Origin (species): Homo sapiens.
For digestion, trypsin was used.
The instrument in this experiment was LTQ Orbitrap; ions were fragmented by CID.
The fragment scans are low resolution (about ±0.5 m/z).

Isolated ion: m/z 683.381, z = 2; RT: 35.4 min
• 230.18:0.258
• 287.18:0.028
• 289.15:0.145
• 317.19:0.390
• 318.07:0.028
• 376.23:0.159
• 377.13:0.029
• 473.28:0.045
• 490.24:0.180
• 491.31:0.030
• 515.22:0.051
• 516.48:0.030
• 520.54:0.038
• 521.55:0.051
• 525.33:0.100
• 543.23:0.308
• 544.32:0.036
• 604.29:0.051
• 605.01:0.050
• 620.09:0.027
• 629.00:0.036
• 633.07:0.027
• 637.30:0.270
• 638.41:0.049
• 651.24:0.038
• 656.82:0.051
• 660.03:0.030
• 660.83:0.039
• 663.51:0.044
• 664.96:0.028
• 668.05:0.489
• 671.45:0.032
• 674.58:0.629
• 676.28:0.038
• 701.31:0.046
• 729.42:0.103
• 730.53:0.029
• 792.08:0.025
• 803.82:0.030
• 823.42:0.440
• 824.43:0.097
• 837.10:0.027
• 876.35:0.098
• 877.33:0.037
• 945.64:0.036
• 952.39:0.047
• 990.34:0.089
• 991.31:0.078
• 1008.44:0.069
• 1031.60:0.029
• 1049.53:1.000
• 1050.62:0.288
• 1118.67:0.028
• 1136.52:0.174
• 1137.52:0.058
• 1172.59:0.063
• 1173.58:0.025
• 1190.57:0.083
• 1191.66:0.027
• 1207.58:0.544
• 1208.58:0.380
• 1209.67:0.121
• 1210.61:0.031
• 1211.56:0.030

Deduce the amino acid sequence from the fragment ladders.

The precursor at m/z 683.381, charge 2+, has a neutral mass of 1364.747 Da.

y fragments, read from the C-terminus, starting with one water and one proton (19.018):
y1 376.23: +357.21 = K(+229.16)
y2 490.24: +114.01 = N
y3 637.30: +147.06 = F
y4 823.42: +186.12 = W
y5 952.39: +128.97 = E
y6 1049.53: +97.14 = P
Remainder from the last y ion to MH+: 316.22 = S with the terminal +229.16

b series (read from the N-terminus; start 1.007, a proton):
b1 317.19: +316.18 = S with the terminal +229.16
b3 543.23: +226.04 = possibly E + P, or L/I + L/I (order not shown)
b4 729.42: +186.19 = W
b5 876.35: +146.93 = F
b6 990.34: +113.99 = N
Remaining mass between the last b ion and MH+ - H2O: 357.40 = K(+229.16)

We match the spectrum to (tmt)-SPEWFNK(tmt), calculated mass 1364.749 Da.

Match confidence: 0.99
Fragment annotation: y6 1049.53; precursor-H2O^2 674.58; y4 823.42; b1 317.19; b3 543.23; y6+i 1050.62; y3 637.30; y2 490.24; y1 376.23; a1 289.15; b4 729.42; b3-H2O or y6^2 525.33; b5 876.35; y4+i 824.43; b6 990.34; a3 515.22; y3+i 638.41; y5 952.39; a4 701.31; y2-NH3 473.28; b5+i 877.33; b3+i 544.32; y2+i 491.31; y1+i 377.13; b4+i 730.53